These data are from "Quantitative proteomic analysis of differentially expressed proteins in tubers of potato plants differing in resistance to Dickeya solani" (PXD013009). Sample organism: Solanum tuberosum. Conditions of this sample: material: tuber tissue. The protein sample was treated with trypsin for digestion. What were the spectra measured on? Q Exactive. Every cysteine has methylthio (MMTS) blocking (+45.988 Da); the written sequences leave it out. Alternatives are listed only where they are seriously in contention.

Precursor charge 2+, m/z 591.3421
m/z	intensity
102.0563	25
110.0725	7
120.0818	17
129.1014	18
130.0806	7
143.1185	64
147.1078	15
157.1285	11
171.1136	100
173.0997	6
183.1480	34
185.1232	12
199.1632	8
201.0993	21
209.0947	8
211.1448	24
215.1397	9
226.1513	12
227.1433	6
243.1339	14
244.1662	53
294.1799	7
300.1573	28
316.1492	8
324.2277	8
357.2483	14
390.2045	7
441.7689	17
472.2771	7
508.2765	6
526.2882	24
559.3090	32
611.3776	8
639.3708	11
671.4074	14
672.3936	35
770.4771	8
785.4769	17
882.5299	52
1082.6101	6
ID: VAEPLLSDLPK (prob. 99%)
Modifications: none
Elemental formula: C54H92N12O17
Calculated monoisotopic mass: 1180.6703 Da
Explained intensity: 74%
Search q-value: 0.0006
Measured neutral mass: 1180.670 Da
Assignments: 171.1136 b2; 143.1185 a2; 244.1662 y2; 882.5299 y8; 672.3936 y6; 183.1480 internal PL-CO; 559.3090 y5; 300.1573 b3; 102.0563 Imm-E; 526.2882 internal PLLSD; 211.1448 internal PL; 129.1014 y1-H2O; 785.4769 y7; 441.7689 y8++; 357.2483 y3; 639.3708 internal PLLSDL; 324.2277 internal PLL; 316.1492 internal LSD; 472.2771 y4; 1082.6101 y10